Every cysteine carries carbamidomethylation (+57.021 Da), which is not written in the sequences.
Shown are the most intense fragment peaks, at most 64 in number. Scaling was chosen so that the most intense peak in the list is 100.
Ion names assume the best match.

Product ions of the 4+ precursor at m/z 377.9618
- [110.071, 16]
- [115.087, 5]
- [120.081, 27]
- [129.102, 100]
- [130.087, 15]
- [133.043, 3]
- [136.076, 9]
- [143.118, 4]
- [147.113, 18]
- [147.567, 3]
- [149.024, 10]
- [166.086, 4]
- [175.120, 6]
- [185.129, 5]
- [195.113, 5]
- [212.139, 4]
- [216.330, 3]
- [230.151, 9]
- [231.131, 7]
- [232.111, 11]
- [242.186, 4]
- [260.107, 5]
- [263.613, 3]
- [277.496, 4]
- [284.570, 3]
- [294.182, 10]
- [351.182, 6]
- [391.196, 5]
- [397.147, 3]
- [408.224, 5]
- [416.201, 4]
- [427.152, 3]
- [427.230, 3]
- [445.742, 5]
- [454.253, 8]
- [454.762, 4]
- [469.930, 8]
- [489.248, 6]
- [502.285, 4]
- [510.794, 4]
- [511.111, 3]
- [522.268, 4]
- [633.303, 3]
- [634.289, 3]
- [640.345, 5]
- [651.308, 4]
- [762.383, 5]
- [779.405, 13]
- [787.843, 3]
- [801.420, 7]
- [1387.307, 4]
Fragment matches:
* 147.113 = y1 +K
* 294.182 = y2 +F
* 408.224 = y3 +N
* 522.268 = y4 +N
* 651.308 = y5 +E
* 779.405 = y6 +K
* 454.253 = y7^2 +K
* 510.794 = y8^2 +I
* 640.345 = y10^2 +CV
* 427.230 = y10^3
* 469.930 = y11^3 +K
* 230.151 = b2 +TK
* 489.248 = b4 +CV
* 129.102 = y1-18
* 130.087 = y1-17
* 391.196 = y3-17
* 633.303 = y5-18
* 634.289 = y5-17
* 762.383 = y6-17
* 445.742 = y7-17^2
* 502.285 = y8-17^2
* 212.139 = b2-18
* 232.111 = int. CV-28
* 242.186 = int. IK
* 260.107 = int. CV
* 120.081 = imm(F)
* 133.043 = imm(C(cam))
* 454.762 = y7^2 13C
First choice: TKCVIKKENNFK [99%]
Formula: C66H113N19O19S
Calculated monoisotopic mass: 1507.8181 Da
Precursor error: +0.0 ppm
Cleavages seen: 10 of 11
Protein: Catalase-3 (CAT3, Q42547)
Location: 418-429

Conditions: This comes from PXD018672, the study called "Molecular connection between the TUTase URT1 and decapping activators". The sample originates from Arabidopsis thaliana.